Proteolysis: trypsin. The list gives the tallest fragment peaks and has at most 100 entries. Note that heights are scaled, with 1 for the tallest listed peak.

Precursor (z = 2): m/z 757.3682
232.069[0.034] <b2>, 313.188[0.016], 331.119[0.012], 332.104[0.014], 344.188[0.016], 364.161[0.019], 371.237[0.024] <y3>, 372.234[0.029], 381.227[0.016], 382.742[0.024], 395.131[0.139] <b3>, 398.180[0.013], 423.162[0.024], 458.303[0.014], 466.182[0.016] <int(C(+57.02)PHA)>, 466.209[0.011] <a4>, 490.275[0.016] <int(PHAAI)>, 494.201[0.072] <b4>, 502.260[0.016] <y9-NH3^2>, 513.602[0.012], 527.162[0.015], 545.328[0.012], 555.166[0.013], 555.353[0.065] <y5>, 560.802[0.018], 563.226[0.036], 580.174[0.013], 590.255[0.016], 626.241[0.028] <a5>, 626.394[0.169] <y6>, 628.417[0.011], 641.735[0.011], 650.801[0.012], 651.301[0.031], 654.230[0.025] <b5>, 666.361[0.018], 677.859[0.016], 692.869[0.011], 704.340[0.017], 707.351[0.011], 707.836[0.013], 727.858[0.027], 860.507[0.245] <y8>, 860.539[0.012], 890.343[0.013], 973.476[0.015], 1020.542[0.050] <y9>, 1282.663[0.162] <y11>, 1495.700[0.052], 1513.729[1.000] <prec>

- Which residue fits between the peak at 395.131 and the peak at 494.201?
  That is a gap of 99.070, so it matches valine (V) (residue mass 99.068).

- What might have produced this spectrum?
  1. C(+57.02)AYVC(+57.02)PHAAIRPV (almost certain)

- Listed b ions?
  b2, b3, b4 and b5.